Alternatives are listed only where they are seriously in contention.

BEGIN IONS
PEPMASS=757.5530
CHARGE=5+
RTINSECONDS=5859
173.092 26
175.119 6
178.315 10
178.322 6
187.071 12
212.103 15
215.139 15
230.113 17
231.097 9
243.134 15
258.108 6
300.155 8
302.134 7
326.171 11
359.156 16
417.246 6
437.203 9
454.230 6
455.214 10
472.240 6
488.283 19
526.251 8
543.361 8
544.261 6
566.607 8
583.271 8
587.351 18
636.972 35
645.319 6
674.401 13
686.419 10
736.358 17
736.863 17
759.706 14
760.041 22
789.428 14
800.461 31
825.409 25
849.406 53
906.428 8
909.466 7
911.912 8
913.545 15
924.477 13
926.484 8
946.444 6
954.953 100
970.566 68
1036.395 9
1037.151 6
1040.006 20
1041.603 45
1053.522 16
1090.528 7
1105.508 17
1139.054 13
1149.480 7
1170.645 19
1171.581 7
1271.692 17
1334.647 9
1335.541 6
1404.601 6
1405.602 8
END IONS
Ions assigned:
- 175.119: y1+
- 543.361: y5+
- 674.401: y6+
- 789.428: y7+
- 926.484: y8+
- 1171.581: y11+
- 1334.647: y12+
- 736.358: y13++
- 849.406: y15++
- 566.607: y15+++
- 906.428: y16++
- 954.953: y17++
- 636.972: y17+++
- 1040.006: y19++
- 1090.528: y20++
- 1139.054: y21++
- 759.706: y21+++
- 173.092: b2+
- 230.113: b3+
- 359.156: b4+
- 472.240: b5+
- 909.466: y8-NH3+
- 946.444: y17-NH3++
- 212.103: b3-H2O+
- 454.230: b5-H2O+
- 187.071: GE internal
- 215.139: EL-CO internal
- 243.134: EL internal
- 258.108: AGE internal
- 300.155: GEL internal
- 736.863: y13++ isotope
- 760.041: y21+++ isotope
ID: TAGELGMTNSHFM[Oxidation]NPTGLPNPEHYSSAHDMAILAR
How sure: 0.55
Other contenders: TAGELGM[Oxidation]TNSHFMNPTGLPNPEHYSSAHDMAILAR (0.45)
Too few site-determining ions to place the modification firmly.
Measured neutral mass: 3782.729 Da
Probable co-eluting peptide: TQVTNTPYEALEVGQTASFSK/3 at m/z 757.71, with b6+ 645.319, y8+ 825.409, y9+ 924.477, y10+ 1053.522, b10+ 1105.508

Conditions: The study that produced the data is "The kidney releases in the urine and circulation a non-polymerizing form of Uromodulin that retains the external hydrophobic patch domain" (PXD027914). Sample conditions: organism: Homo sapiens; method: Orbitrap Fusion Lumos, trypsin digest, EThcD. Cleaved with trypsin. Which fragmentation method? HCD.